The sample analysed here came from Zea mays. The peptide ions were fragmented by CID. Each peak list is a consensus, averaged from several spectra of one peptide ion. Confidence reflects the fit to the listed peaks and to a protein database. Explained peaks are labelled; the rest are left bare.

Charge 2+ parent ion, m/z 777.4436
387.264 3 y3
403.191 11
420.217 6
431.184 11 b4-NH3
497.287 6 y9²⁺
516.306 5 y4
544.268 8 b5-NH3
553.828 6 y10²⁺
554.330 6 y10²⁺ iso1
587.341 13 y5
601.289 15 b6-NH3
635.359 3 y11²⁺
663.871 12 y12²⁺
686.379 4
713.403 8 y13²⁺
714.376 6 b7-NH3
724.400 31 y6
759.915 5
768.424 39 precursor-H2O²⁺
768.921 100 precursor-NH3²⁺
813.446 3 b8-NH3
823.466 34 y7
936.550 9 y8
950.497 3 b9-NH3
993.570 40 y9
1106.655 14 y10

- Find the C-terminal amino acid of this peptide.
  R, that is, arginine.

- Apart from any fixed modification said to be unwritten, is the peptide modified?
  No modifications to list.

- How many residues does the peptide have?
  14 amino acid residues.

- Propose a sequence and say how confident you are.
  QVGYLGIVHAEVLR, high

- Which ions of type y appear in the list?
  y3, y4, y5, y6, y7, y8, y9, y10, y11, y12 and y13.

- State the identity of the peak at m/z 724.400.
  The signal at m/z 724.400 is annotated y6: the last 6 residues (HAEVLR), charge 1+.